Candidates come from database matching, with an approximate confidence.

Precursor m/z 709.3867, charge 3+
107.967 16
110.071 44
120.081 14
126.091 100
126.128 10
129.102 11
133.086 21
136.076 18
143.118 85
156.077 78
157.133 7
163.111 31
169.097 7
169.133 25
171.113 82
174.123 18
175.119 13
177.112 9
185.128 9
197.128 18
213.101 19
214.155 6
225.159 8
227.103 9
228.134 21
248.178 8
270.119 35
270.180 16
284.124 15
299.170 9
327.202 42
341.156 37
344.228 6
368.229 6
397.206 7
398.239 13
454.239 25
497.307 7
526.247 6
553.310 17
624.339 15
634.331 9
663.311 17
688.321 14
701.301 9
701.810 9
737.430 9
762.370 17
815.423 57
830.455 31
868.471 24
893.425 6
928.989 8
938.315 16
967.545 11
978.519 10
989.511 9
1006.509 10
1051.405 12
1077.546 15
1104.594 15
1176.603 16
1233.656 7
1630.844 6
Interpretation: AVVGK[Acetyl]PDALEHVMLAVLAGGH, probability 99%
Formula: C95H156N26O27S; Explained intensity: 65%; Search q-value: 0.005; From protein: Regulatory protein (SCO6134, Q9Z538); Measured neutral mass: 2125.138 Da; Cleavage: one end was not made by the enzyme; Stretches of unproven order: A1-V2, P6-E10
Assignments:
* 126.091 = K(ac)-NH3 immonium
* 143.118 = a2
* 171.113 = b2
* 156.077 = y1
* 815.423 = y16 2+
* 110.071 = H immonium
* 327.202 = b4
* 341.156 = y4
* 270.119 = y3
* 454.239 = y5
* 868.471 = y9
* 228.134 = internal GK[Acetyl]
* 213.101 = y2
* 663.311 = internal PDALEH
* 553.310 = y6
* 270.180 = b3
* 624.339 = y7
* 284.124 = internal PDA
* 1104.594 = y11
* 967.545 = y10
* 978.519 = y19 2+
* 299.170 = internal LAGG
* 737.430 = y8
* 185.128 = internal AL
* 928.989 = y18 2+
* 397.206 = internal PDAL
* 157.133 = internal AL-CO
* 497.307 = b5
* 526.247 = internal PDALE

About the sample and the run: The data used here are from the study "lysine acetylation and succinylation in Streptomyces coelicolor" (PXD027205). The analysed material came from Streptomyces coelicolor. Recorded for this sample: strain: M145; material: mycelium cells; medium: TSB with 50 mM glucose; time: log phase, 2 days. Proteins were digested with trypsin. Fragmentation: HCD; instrument: Q Exactive HF-X.